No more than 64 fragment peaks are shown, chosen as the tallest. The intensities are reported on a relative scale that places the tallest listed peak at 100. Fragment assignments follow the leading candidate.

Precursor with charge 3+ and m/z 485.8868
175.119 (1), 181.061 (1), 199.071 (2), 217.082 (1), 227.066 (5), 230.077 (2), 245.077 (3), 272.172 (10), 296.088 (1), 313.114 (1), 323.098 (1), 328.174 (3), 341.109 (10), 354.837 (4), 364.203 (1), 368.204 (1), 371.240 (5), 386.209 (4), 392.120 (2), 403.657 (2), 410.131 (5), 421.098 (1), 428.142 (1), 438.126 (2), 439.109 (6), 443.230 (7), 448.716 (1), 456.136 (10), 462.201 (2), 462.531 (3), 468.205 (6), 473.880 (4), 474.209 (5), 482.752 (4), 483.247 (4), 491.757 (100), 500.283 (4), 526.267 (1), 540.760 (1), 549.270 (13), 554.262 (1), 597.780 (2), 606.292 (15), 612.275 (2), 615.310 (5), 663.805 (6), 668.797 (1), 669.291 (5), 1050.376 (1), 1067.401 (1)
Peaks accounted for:
175.119	y1
217.082	a2
227.066	b2-H2O
230.077	internal-DN
245.077	b2
272.172	y2
341.109	b3-H2O
368.204	internal-PNR
371.240	y3
386.209	y6^2
443.230	y7^2
456.136	b4-H2O
482.752	y8-H2O^2
491.757	y8^2
500.283	y4
540.760	y9-NH3^2
549.270	y9^2
597.780	y10-NH3^2
606.292	y10^2
612.275	internal-PNRDE
615.310	y5
663.805	y11^2
1067.401	b9-H2O
Candidates, best first:
  EDNDPNRDEVPR (99%)
Formula: C57H90N20O25
Precursor mass error: -0.0 ppm
Intensity explained: 75%
Bonds covered: 11 of 11
Observed mass: 1454.639 Da
Residues whose order the peaks leave open: none

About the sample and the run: For these spectra the fragmentation method was HCD. The peptides are synthetic standards.